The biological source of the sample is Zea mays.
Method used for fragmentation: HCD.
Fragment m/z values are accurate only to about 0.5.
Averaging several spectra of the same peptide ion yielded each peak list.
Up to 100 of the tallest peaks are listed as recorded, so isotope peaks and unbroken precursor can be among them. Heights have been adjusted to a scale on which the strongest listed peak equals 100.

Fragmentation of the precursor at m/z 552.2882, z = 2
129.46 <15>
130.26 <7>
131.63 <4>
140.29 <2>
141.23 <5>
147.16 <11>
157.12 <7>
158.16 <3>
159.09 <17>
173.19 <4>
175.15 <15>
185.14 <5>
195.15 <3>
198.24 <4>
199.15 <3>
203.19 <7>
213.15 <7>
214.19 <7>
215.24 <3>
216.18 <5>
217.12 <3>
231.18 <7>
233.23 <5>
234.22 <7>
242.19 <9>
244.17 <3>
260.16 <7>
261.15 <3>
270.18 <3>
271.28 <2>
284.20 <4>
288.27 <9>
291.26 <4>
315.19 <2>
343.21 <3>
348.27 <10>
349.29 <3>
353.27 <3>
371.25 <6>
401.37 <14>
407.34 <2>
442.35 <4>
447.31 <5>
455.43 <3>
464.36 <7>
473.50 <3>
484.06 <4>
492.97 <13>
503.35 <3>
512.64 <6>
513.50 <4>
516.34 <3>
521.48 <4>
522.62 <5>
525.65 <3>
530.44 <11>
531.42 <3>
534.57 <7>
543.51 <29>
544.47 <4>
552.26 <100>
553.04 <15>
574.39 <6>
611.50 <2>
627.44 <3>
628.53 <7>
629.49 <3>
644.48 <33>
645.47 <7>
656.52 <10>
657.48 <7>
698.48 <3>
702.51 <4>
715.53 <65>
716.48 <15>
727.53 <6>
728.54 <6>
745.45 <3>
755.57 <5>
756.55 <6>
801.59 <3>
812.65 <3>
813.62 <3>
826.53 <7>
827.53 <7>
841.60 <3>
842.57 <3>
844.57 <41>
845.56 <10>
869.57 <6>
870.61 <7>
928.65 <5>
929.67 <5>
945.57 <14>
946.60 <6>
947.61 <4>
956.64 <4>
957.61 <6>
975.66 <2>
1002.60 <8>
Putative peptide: TGTEANELLR
Match probability: 99%
Theoretical neutral mass: 1102.5619 Da | Share of listed intensity explained: 44% | Residues the ladder does not order: none
Peak annotations: 175.15 y1, 288.27 y2, 401.37 y3, 530.44 y4, 644.48 y5, 715.53 y6, 844.57 y7, 945.57 y8, 1002.60 y9, 159.09 b2, 260.16 b3, 574.39 b6, 157.12 y1-18, 627.44 y5-17, 698.48 y6-17, 826.53 y7-18, 928.65 y8-17, 141.23 b2-18, 242.19 b3-18, 371.25 b4-18, 442.35 b5-18, 543.51 parent-18(2+), 531.42 y4 M+1, 645.47 y5 M+1, 716.48 y6 M+1, 845.56 y7 M+1, 946.60 y8 M+1